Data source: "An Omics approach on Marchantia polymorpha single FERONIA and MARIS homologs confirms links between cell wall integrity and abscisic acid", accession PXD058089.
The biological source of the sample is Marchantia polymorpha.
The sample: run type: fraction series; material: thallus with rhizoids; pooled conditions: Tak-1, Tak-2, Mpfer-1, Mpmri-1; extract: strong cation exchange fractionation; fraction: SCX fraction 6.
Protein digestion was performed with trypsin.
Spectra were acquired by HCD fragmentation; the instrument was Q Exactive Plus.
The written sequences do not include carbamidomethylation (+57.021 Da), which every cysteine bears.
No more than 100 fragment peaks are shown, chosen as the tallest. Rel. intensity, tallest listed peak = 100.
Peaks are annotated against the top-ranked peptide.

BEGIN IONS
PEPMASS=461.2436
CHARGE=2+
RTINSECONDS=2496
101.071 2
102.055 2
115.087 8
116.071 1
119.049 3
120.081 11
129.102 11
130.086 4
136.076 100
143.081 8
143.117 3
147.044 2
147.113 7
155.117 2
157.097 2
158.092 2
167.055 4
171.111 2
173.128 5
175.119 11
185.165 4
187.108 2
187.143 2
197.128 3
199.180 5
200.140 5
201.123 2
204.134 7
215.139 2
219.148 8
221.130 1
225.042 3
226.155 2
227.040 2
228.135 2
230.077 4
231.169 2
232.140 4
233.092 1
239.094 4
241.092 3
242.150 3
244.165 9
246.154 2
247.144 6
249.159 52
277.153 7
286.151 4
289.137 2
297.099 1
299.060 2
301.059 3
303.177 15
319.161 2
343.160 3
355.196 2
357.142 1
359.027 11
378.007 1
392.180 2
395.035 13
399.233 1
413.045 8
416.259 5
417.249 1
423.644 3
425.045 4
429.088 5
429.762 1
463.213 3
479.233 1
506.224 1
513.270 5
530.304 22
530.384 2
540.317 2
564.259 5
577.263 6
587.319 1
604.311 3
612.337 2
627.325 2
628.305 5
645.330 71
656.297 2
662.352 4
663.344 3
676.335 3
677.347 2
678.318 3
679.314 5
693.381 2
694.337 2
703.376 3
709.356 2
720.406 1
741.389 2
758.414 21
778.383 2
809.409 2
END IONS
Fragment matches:
ion	m/z
y1	175.119
y2	246.154
y3	303.177
y4	416.259
y5	530.304
y6	645.330
y7	758.414
b2	277.153
b3	392.180
b4	506.224
b6	676.335
y1-NH3	158.092
y3-NH3	286.151
y4-NH3	399.233
y6-H2O	627.325
y6-NH3	628.305
y7-NH3	741.389
a2	249.159
internal-IG-CO	143.117
internal-IG	171.111
internal-NI-CO	200.140
internal-NI	228.135
internal-DN	230.077
internal-IGA	242.150
internal-LDN	343.160
Imm-Y	136.076
Sequence: YLDNIGAR (confidence 99%)
Mods: none
Theoretical neutral mass: 920.4716 Da
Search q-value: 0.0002
Neutral mass: 920.473 Da